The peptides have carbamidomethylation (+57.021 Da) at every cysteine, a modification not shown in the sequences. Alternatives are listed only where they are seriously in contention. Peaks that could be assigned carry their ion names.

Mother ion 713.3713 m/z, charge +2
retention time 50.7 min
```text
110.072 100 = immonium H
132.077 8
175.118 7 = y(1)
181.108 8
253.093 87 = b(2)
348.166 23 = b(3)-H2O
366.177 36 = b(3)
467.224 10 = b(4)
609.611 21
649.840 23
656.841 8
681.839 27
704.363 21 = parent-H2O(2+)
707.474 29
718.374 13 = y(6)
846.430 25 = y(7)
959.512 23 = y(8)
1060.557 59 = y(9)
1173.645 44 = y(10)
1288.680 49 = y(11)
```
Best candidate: HDITLQLTEAER, 99%
Formula: C60H100N18O22; Calculated mass: 1424.7260 Da; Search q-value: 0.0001; Neutral mass: 1424.728 Da; Residues whose order the peaks leave open: L7-E11

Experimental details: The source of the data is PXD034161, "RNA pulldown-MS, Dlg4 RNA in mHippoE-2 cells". Sample: Mus musculus. The sample: strain: mHippoE-2; material: hippocampal cell line lysate; extract: RNA pulldown, streptavidin-agarose, biotin elution. Digestion: trypsin. Tandem mass spectra were obtained on Q Exactive HF.